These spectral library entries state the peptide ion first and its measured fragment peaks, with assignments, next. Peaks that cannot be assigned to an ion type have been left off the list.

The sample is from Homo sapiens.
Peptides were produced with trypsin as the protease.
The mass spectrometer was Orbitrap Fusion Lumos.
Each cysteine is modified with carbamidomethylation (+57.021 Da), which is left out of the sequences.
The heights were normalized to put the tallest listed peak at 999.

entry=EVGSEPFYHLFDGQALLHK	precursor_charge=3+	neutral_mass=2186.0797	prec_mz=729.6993
m/z (Th)	relative abundance	Annotation
201.123	999	a(2)
211.107	189	b(2)-H2O
229.118	166	b(2)
266.159	96	y(2)-H2O
284.171	208	y(2)
320.123	171	internal FDG
355.162	71	b(4)-H2O
397.257	79	y(3)
408.194	52	internal PFY
433.208	515	internal LFDG
545.249	62	internal PFYH
581.376	54	y(5)
639.849	117	y(11)++
658.336	126	internal PFYHL
721.377	63	y(12)++
766.457	184	y(7)
794.915	89	y(13)++
834.927	84	y(14)-NH3++
843.444	551	y(14)++
881.485	95	y(8)
898.966	112	y(15)-H2O++
907.961	74	y(15)++
979.991	298	y(17)++
1028.551	260	y(9)
1141.634	139	y(10)
1278.696	157	y(11)
END
Est. probability: 0.99